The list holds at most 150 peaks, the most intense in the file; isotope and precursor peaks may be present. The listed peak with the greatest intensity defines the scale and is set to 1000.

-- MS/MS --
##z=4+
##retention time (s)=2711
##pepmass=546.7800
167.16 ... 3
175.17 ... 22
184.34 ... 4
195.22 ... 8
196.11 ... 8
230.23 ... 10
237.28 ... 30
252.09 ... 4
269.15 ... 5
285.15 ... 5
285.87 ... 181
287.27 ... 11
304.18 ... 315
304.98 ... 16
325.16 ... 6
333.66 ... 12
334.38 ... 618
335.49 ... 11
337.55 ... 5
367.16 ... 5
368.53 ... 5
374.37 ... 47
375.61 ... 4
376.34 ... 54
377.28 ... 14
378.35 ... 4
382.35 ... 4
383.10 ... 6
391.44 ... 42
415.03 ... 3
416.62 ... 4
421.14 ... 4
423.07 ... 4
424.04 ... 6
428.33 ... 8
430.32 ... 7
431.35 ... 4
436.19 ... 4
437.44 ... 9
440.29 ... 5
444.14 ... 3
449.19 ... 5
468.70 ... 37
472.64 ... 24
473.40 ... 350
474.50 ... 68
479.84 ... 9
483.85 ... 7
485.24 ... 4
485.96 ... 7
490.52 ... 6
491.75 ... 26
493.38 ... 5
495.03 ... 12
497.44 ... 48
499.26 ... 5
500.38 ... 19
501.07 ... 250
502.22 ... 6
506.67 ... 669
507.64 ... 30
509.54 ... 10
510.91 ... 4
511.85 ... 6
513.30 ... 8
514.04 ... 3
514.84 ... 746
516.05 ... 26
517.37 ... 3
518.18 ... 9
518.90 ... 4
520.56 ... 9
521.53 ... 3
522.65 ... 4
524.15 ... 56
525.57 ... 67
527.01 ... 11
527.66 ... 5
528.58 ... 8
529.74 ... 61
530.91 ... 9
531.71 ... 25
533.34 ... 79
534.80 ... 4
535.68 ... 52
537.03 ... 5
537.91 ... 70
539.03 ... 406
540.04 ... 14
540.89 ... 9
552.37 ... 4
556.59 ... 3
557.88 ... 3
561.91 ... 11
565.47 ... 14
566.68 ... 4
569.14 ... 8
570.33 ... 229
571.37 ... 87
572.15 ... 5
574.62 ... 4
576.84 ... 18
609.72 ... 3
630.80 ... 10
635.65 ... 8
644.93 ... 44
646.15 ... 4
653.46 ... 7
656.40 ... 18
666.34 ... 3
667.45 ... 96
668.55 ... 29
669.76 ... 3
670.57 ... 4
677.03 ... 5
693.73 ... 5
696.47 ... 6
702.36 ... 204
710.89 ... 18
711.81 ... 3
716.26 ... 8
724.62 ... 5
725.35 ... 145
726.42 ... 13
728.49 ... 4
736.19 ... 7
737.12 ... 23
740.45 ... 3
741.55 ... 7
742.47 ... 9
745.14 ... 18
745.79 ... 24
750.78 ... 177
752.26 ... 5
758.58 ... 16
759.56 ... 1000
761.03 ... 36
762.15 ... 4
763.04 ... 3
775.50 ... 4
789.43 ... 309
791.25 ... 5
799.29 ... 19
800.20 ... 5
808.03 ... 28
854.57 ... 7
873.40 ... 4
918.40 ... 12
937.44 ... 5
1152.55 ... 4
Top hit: (tmt)-YNQTHYDHDNPPPK(tmt) [0.98]
Theoretical neutral mass: 2183.0802 Da | Cleavages seen: 7 of 13 | Taxon: Paratrimastix pyriformis
Peak assignments: {"237.28": "y2++", "285.87": "y3++", "334.38": "y4++", "376.34": "y1+", "377.28": "y1+ iso1", "391.44": "y5++", "473.40": "y2+", "474.50": "y2+ iso1", "506.67": "b10+++", "539.03": "b11+++", "570.33": "y3+", "571.37": "y3+ iso1", "644.93": "b8++", "667.45": "y4+", "668.55": "y4+ iso1", "702.36": "b9++", "725.35": "y10++", "750.78": "b10-H2O++ or b10-NH3++", "759.56": "b10++", "808.03": "b11++"}

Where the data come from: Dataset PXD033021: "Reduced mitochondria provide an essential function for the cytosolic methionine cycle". The sample was obtained from Paratrimastix pyriformis. Proteins were proteolysed with trypsin. Instrument and fragmentation method: Orbitrap Fusion, CID. Low-resolution MS/MS; allow 0.5 m/z on fragment masses.